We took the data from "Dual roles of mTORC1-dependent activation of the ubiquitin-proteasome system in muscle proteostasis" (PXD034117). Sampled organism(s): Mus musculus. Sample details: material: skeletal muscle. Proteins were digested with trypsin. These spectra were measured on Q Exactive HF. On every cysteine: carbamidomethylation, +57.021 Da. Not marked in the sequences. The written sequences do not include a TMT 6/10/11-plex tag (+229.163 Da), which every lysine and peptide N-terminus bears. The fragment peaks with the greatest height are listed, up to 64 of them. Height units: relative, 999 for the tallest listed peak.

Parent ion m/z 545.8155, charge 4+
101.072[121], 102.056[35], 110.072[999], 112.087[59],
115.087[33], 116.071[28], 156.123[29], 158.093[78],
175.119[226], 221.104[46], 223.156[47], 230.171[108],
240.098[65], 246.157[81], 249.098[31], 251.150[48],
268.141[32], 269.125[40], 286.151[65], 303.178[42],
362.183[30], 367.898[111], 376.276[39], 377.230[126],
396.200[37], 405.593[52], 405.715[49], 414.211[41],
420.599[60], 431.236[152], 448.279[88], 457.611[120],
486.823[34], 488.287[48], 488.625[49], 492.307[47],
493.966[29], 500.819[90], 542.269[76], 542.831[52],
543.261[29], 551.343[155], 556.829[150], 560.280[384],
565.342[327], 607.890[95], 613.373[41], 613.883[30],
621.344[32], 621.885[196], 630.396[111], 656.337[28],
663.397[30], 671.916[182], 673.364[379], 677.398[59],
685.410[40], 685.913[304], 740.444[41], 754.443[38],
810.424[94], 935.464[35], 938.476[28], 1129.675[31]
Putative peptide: RKQEELQHLEQQR, 0.99
Modified residues: only the fixed ones | Molecular formula: C87[13C]8H160N28[15N]2O28 | Mass error: +4.6 ppm | Intensity explained: 72% | Protein's organism: Mus musculus | Order not fixed by the main ion series: R1-E4
Ions assigned:
110.072	imm. H
560.280	y4
673.364	y5
565.342	b5++
685.913	b7++
175.119	y1
621.885	b6++
431.236	y3
556.829	b5-NH3++
377.230	b5+++
101.072	imm. Q
457.611	b7+++
230.171	intact tag
810.424	y6
500.819	b4++
158.093	y1-NH3
542.269	y4-H2O
286.151	y2-NH3
112.087	imm. R-NH3
677.398	b7-NH3++
405.715	y6++
251.150	internal-HL
223.156	internal-HL-CO
492.307	b4-NH3++
303.178	y2
613.373	b6-NH3++
414.211	y3-NH3
754.443	b8++
102.056	imm. E
1129.675	b5
938.476	y7
656.337	y5-NH3